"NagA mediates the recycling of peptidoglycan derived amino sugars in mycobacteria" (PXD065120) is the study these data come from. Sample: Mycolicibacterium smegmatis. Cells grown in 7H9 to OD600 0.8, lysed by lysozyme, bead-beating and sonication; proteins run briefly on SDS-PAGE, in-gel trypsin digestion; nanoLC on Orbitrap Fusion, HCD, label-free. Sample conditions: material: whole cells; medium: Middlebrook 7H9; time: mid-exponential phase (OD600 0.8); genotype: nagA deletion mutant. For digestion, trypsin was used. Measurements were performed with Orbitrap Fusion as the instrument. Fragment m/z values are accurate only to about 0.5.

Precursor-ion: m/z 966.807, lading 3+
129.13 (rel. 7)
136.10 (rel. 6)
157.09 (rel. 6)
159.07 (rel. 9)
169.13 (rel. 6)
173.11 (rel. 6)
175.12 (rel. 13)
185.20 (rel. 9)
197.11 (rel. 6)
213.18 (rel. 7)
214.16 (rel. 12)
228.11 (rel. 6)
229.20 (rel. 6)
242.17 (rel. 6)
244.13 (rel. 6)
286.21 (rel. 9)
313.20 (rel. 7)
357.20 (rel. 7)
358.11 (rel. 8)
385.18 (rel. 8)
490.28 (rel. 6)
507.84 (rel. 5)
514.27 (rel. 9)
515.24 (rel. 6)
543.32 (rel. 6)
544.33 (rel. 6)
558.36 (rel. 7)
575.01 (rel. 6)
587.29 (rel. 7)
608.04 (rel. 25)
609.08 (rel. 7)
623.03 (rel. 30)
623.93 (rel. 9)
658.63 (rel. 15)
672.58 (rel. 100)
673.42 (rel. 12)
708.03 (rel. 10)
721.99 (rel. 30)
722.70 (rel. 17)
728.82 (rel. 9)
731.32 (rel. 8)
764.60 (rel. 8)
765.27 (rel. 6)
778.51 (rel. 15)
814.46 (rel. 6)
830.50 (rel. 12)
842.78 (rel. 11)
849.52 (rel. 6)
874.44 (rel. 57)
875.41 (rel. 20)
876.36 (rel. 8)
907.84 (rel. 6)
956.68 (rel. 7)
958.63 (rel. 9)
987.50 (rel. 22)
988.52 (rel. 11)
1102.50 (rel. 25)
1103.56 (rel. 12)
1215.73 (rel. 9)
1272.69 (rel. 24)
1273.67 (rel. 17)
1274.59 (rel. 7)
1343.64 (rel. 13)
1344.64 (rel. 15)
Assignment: VPHDHPFPSAEEVLAGLDLPASEWER
Certainty: 99%
PTMs: none; Chemical formula: C131H192N34O41; Intensity explained: 62%; Bond coverage: 13 of 25; From protein: Methyltransferase type 11 (MSMEI_4202, I7GD84); Residues: 462-487; Order taken from the database: V1-P2, H3-F7, P8-S9, A10-E11, E12-V13, L14-A15, A21-E23, W24-E25
Peak identities: 157.09 (y1-H2O), 159.07 (imm(W)), 169.13 (a2), 175.12 (y1), 197.11 (b2), 286.21 (y2-H2O), 490.28 (y3), 507.84 (b9 2+), 558.36 (a5), 608.04 (b11 2+), 672.58 (b12 2+ or y12 2+), 708.03 (b20 3+), 721.99 (b13 2+), 728.82 (y13 2+), 778.51 (b14 2+ or y14 2+), 830.50 (b7), 842.78 (b16 2+ or y15 2+), 874.44 (y7), 875.41 (y7 13C), 956.68 (b18 2+), 987.50 (y8), 988.52 (y8 13C), 1102.50 (y9), 1103.56 (y9 13C), 1215.73 (y10), 1272.69 (y11), 1273.67 (y11 13C), 1343.64 (b12 or y12)